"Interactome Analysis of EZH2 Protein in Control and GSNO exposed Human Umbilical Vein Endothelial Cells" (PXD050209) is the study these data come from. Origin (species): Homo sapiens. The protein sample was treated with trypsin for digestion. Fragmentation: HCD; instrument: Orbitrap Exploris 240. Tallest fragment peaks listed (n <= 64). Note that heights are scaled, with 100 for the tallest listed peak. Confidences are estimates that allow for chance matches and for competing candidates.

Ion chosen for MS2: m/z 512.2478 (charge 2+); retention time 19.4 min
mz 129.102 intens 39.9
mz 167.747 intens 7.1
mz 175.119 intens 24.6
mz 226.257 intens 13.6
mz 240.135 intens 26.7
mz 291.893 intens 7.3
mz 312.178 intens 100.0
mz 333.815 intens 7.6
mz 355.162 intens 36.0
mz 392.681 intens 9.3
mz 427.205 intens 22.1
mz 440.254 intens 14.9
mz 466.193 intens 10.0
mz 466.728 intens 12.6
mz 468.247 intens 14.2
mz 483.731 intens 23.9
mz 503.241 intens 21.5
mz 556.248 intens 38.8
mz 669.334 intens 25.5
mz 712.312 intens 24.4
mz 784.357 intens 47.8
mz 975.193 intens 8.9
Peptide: [Gln->pyro-Glu]-QKDLEDHR
ID confidence: near certain, 99%
Modifications: cyclisation to pyroglutamate on the N-terminus
Chemical formula: C42H66N14O16
Calculated monoisotopic mass: 1022.4781 Da
Precursor error: +2.9 ppm
Share of listed intensity explained: 76%
Backbone bonds with an ion: 6 of 7
Source protein: Histone-lysine N-methyltransferase EZH2 (EZH2, Q15910)
Position in protein: 200-207
Observed mass: 1022.481 Da
Labelled peaks:
175.119: y1
312.178: y2
427.205: y3
556.248: y4
669.334: y5
784.357: y6
392.681: y6++
240.135: b2
355.162: b3
468.247: b4
712.312: b6
440.254: a4
503.241: parent-H2O++